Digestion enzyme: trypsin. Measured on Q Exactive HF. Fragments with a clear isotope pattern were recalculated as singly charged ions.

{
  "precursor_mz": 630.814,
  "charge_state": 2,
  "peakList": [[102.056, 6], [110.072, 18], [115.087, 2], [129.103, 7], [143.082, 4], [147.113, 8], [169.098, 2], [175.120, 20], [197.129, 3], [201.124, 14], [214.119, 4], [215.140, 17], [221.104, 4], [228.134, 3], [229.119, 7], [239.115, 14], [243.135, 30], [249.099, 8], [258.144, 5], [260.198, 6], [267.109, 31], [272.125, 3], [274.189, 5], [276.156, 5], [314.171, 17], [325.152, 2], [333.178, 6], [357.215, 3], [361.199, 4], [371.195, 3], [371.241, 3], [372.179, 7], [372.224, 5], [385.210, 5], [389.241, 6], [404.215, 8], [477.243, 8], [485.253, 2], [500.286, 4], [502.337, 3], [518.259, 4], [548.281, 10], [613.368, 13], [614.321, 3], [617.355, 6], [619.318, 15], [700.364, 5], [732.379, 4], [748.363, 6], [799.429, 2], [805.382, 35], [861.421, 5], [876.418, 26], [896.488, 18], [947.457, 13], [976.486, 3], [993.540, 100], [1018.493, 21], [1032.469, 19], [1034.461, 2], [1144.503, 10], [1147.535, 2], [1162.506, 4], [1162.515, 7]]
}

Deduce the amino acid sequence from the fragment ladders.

Precursor m/z 630.814, charge 2+, neutral mass 1259.613 Da.

Take water plus a proton (19.018) as the start and read the y series from the C-terminus:
y1 175.120: +156.102 = R
y? 477.243: +302.123 = an unread stretch
y? 548.281: +71.038 = A
y? 619.318: +71.037 = A
y? 748.363: +129.045 = E
y? 805.382: +57.019 = G
y? 876.418: +71.036 = A
y? 947.457: +71.039 = A
y? 1018.493: +71.036 = A
y? 1147.535: +129.042 = E
What remains between the final y ion and the whole peptide (MH+)? 113.09 = L/I

Start at 1.007 (a proton) and follow the b series from the N-terminus:
b2 243.135: +242.128 = tentatively E + L/I, or K + N, order unknown
b3 314.171: +71.036 = A
b4 385.210: +71.039 = A

What the steps support is LEAAAGEAA[302.123 Da]R; they leave the rest open. Any L could be I.

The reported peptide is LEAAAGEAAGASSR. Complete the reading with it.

- GASS: calculated 302.123, observed 302.123
Its calculated mass is 1259.611 Da, and the precursor gives 1259.613.

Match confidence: high
Peak assignments:
  175.120 y1 +R
  477.243 y5
  548.281 y6 +A
  619.318 y7 +A
  748.363 y8 +E
  805.382 y9 +G
  876.418 y10 +A
  947.457 y11 +A
  1018.493 y12 +A
  1147.535 y13 +E
  243.135 b2 +LE
  314.171 b3 +A
  385.210 b4 +A
  215.140 a2
  357.215 a4
  214.119 AAA internal
  272.125 EAA internal
  102.056 imm E